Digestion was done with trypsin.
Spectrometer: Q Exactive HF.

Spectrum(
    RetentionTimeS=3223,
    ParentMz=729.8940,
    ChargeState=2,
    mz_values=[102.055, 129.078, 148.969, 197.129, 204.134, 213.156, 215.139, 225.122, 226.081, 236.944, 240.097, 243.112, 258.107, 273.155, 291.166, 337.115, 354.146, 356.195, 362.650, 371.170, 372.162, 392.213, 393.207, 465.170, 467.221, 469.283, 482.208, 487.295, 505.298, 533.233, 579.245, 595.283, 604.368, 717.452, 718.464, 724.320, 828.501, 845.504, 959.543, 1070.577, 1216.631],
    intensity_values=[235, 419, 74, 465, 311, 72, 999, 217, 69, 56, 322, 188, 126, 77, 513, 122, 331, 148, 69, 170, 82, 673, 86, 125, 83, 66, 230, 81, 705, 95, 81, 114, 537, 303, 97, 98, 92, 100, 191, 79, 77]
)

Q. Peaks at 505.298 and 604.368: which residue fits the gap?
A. Spacing 99.070 -> valine (V), residue mass 99.068.

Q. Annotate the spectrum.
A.
y(2) +GK	204.134
y(3) +S	291.166
y(4) +T	392.213
y(5) +L	505.298
y(6) +V	604.368
y(7) +I	717.452
y(8) +Q	845.504
y(9) +N	959.543
y(3)-18	273.155
y(5)-18	487.295
y(10)-17	1070.577
b(2)-18	225.122
b(6)-18	724.320
a(1)	102.055
a(2)	215.139
EQ-18 internal	240.097
EQ internal	258.107
NQI internal	356.195
QNQ internal	371.170

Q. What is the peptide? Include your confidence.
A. EIEQNQIVLTSGK - near certain

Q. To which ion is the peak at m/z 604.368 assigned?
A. The m/z 604.368 peak is y(6), meaning the last 6 residues (VLTSGK), charge 1+.